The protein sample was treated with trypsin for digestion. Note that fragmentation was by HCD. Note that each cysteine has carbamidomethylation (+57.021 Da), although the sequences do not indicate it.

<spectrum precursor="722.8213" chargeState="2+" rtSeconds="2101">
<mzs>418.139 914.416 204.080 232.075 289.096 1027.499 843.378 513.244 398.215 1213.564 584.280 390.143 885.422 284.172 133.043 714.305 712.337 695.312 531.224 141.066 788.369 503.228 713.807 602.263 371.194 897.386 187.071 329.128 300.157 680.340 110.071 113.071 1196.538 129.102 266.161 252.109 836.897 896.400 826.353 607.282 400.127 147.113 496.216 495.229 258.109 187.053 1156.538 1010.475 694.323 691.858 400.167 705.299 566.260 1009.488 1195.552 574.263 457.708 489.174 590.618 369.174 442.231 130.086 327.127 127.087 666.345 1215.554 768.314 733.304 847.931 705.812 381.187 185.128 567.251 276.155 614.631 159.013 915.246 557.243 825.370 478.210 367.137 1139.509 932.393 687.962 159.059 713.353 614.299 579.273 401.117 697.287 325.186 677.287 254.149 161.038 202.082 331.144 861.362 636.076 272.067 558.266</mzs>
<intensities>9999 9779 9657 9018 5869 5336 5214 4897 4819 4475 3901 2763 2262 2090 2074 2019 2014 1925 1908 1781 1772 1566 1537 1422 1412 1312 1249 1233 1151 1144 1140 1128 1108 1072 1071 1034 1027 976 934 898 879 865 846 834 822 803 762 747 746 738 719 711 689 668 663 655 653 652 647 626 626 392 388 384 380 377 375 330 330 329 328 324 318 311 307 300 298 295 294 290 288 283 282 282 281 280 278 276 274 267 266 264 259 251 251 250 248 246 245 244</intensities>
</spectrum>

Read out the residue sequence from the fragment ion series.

The precursor has m/z 722.8213 and charge 2+, which gives a neutral mass of 1443.628 Da.

y ladder from the C-terminus, baseline water + proton = 19.018:
y1 147.113: +128.095 = K
y2 284.172: +137.059 = H
y3 398.215: +114.043 = N
y4 513.244: +115.029 = tentatively D
y5 584.280: +71.036 = A
y6 712.337: +128.057 = Q
y7 843.378: +131.041 = M
y8 914.416: +71.038 = A
y9 1027.499: +113.083 = L/I
y10 1156.538: +129.039 = E
y11 1213.564: +57.026 = G
What remains between the final y ion and the whole peptide (MH+)? 231.07 = possibly A + C(+57.02)

Reading the b ions from the N-terminus, with a proton (1.007) as the start:
b2 232.075: +231.068 = possibly A + C(+57.02)
b3 289.096: +57.021 = G
b4 418.139: +129.043 = E
b5 531.224: +113.085 = L/I
b6 602.263: +71.039 = A
b7 733.304: +131.041 = M
b8 861.362: +128.058 = Q
b9 932.393: +71.031 = A

So far the sequence reads [231.068]GELAMQA[115.029]NHK, with masses in place of the unread parts. I and L are not distinguished.

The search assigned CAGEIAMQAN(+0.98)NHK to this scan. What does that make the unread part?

231.068 = C(+57.02)A (calculated 231.068)
115.029 = N(+0.98) (calculated 115.027)
Calculated mass 1443.623 Da; observed 1443.628 Da.

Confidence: probable, 95%
Fragment matches: 110.071 imm(H), 129.102 y1-18, 130.086 y1-17, 133.043 a1, 147.113 y1, 185.128 internal-IA, 187.071 internal-GE, 204.080 a2, 232.075 b2, 252.109 internal-NH, 258.109 internal-AGE, 266.161 y2-18, 284.172 y2, 289.096 b3, 300.157 internal-GEI, 331.144 internal-AMQ, 367.137 internal-N(+0.98)NH, 371.194 internal-AGEI, 381.187 y3-17, 390.143 a4, 398.215 y3, 400.127 b4-18, 418.139 b4, 457.708 y8^2+, 495.229 y4-18, 496.216 y4-17, 503.228 a5, 513.244 y4, 531.224 b5, 567.251 y5-17, 574.263 a6, 584.280 y5, 602.263 b6, 607.282 y11^2+, 695.312 y6-17, 712.337 y6, 714.305 prec-17^2+, 733.304 b7, 826.353 y7-17, 843.378 y7, 861.362 b8, 897.386 y8-17, 914.416 y8, 932.393 b9, 1010.475 y9-17, 1027.499 y9, 1139.509 y10-17, 1156.538 y10, 1195.552 y11-18, 1196.538 y11-17, 1213.564 y11